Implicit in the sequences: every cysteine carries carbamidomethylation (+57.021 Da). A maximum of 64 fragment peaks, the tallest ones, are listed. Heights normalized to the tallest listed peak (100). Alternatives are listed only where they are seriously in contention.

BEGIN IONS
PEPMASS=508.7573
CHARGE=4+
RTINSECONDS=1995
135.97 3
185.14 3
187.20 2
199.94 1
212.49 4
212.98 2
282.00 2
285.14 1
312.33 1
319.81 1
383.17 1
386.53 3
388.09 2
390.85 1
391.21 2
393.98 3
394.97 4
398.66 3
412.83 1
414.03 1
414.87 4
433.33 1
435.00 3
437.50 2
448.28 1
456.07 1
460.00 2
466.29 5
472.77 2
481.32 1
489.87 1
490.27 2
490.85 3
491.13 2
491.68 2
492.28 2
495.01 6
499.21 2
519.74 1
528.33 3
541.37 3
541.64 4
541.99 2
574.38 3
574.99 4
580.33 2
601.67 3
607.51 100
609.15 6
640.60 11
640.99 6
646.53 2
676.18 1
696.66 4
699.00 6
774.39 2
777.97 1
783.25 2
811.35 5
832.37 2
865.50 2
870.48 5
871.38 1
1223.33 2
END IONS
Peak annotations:
135.97,imm Y
185.14,a2
212.98,b2
541.99,b10^2
607.51,y15^3
640.60,y16^3
811.35,y13^2
865.50,b15^2
First choice: LVVVCTHADSHFEYAKR
Chance of being right: 98%
Also possible: -
Monoisotopic mass: 2030.9996 Da
Bond coverage: 5 of 16
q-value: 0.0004
Protein's organism: Escherichia coli
Order taken from the database: C5-S10, H11-A15, K16-R17

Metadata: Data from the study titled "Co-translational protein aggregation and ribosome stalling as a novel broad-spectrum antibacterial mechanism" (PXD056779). Species of origin: Escherichia coli. Protein digestion was performed with trypsin. Acquisition instrument: LTQ Orbitrap Elite. Fragments were measured at unit resolution, so match them within 0.5 m/z.